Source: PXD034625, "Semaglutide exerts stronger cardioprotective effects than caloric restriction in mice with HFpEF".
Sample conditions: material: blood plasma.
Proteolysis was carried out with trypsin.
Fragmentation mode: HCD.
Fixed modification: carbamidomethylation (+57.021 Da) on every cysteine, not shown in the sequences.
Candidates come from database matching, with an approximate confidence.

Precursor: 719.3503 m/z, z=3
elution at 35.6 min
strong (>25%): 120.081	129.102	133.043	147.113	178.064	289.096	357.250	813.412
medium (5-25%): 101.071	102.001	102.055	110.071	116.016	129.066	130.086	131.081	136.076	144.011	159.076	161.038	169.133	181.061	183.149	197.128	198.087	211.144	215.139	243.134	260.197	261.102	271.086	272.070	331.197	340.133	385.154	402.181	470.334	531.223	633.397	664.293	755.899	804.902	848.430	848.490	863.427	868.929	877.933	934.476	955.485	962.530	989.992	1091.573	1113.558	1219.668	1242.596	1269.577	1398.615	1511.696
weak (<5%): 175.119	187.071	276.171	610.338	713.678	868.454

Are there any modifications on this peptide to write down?
Yes, report deamidation on N5.

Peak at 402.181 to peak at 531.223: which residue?
A residue mass of 129.043, that of glutamate (E), matches the observed gap of 129.042.

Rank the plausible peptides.
CQLEN(+0.98)GSFKENSQYLPIK
Probability: 0.99
Competing matches: none in contention

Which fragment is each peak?
357.250 (y3) | 289.096 (b2) | 129.102 (y1-H2O) | 133.043 (a1) | 147.113 (y1) | 120.081 (Imm-F) | 813.412 (y14++) | 402.181 (b3) | 934.476 (y16++) | 136.076 (Imm-Y) | 183.149 (int LP-CO) | 272.070 (b2-NH3) | 1091.573 (y9) | 877.933 (y15++) | 755.899 (y13++) | 130.086 (y1-NH3) | 211.144 (int LP) | 962.530 (y8) | 470.334 (y4) | 868.929 (y15-H2O++) | 102.055 (Imm-E) | 1219.668 (y10) | 260.197 (y2) | 848.490 (y7) | 804.902 (y14-NH3++) | 633.397 (y5) | 101.071 (Imm-Q) | 271.086 (b2-H2O) | 215.139 (int LE-CO) | 243.134 (int LE) | 531.223 (b4) | 989.992 (y17-NH3++) | 385.154 (b3-NH3) | 261.102 (a2) | 610.338 (y10++) | 713.678 (parent-NH3+++) | 276.171 (int FK)

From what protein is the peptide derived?
Complement C5 (C5, P06684), residues 1115 to 1132.

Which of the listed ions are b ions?
b2, b3 and b4.